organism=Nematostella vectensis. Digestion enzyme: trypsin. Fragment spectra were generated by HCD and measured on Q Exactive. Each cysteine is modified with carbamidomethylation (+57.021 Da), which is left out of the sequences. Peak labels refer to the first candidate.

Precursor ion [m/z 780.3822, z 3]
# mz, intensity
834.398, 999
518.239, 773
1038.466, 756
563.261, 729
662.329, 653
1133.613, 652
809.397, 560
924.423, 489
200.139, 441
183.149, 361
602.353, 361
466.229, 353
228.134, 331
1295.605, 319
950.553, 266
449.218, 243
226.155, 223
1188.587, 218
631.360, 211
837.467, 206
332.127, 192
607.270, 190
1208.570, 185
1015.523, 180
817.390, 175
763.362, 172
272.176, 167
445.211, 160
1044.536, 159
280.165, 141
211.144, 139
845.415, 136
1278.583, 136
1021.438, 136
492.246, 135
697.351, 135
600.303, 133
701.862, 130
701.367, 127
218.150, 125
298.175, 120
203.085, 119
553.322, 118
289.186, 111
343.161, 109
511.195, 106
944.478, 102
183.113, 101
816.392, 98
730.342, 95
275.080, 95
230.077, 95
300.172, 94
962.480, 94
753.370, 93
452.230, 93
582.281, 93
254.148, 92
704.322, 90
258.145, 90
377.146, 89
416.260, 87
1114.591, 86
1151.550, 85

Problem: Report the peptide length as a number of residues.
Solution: The peptide is 21 residues long.

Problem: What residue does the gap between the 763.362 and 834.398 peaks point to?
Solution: The spacing of 71.036 matches alanine (A), whose residue mass is 71.037.

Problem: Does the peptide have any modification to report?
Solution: No modifications to list.

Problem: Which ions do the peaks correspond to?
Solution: 218.150 -> y_2 +AK | 289.186 -> y_3 +A | 449.218 -> y_4 +C | 563.261 -> y_5 +N | 662.329 -> y_6 +V | 809.397 -> y_7 +F | 924.423 -> y_8 +D | 1038.466 -> y_9 +N | 1151.550 -> y_10 +L | 1208.570 -> y_11 +G | 1295.605 -> y_12 +S | 753.370 -> y_14^2 +PI | 228.134 -> b_2 +NL | 343.161 -> b_3 +D | 600.303 -> b_5 +KE | 763.362 -> b_6 +Y | 834.398 -> b_7 +A | 466.229 -> b_8^2 +P | 1044.536 -> b_9 +I | 1188.587 -> b_11 +SG | 1021.438 -> y_9-17 | 1278.583 -> y_12-17 | 816.392 -> b_7-18 | 200.139 -> a_2 | 183.149 -> internal-PI-28 | 211.144 -> internal-PI | 230.077 -> internal-ND | 258.145 -> internal-KE | 275.080 -> internal-NC | 280.165 -> internal-PIS-18 | 298.175 -> internal-PIS | 377.146 -> internal-NDF | 492.246 -> internal-KEYA

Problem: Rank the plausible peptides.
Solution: NLDKEYAPISGLNDFVNCAAK [99%]